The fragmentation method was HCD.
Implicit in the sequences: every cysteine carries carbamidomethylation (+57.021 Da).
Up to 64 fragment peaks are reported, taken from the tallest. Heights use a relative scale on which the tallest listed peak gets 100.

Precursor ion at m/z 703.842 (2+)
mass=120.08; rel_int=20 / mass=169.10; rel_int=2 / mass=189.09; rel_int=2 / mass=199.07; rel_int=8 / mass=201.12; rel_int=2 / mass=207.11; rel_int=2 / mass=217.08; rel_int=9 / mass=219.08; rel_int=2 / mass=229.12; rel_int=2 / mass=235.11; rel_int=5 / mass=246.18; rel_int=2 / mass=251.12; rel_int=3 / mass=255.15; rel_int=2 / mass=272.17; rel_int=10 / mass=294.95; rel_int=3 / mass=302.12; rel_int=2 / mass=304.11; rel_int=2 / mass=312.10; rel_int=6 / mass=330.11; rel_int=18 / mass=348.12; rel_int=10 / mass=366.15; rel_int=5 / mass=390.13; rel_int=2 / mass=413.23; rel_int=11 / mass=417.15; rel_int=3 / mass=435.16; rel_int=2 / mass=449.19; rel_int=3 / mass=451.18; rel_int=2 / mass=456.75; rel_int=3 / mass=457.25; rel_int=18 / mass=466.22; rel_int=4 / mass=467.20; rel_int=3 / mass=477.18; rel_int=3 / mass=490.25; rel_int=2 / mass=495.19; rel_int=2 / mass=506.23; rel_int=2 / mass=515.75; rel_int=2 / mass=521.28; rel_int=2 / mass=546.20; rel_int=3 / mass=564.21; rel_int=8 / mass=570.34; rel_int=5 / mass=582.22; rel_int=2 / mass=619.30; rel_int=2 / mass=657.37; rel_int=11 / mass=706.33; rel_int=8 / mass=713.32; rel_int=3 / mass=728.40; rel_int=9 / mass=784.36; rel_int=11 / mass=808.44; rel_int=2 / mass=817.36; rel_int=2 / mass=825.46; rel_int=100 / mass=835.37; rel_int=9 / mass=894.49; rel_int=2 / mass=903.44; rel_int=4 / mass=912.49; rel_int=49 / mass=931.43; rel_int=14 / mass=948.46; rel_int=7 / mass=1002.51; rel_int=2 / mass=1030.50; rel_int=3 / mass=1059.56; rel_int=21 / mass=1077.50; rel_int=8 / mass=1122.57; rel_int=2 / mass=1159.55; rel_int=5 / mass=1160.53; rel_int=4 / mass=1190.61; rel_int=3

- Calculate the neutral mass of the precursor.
  1405.669 Da, calculated as (m/z − 1.00728) × 2.

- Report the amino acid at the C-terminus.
  R (arginine).

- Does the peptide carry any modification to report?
  Yes, this peptide carries deamidation on Q1.

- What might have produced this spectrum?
  Q[Deamidated]SMFSPASIGQPR (firm)

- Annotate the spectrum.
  {"immonium F": 120.08, "PA internal": 169.10, "a2": 189.09, "b2-H2O": 199.07, "SI internal": 201.12, "FS-CO internal": 207.11, "b2": 217.08, "SM internal": 219.08, "FS internal": 235.11, "y2-NH3": 255.15, "y2": 272.17, "b3-H2O": 330.11, "b3": 348.12, "SMF internal": 366.15, "y8²⁺": 413.23, "y9²⁺": 456.75, "y4": 457.25, "a4": 467.20, "b4-H2O": 477.18, "b4": 495.19, "y10-H2O²⁺": 521.28, "b5-H2O": 564.21, "y5": 570.34, "b5": 582.22, "y6": 657.37, "y7": 728.40, "y8-NH3": 808.44, "y8": 825.46, "y9-H2O": 894.49, "y9": 912.49, "y10": 1059.56, "y11": 1190.61}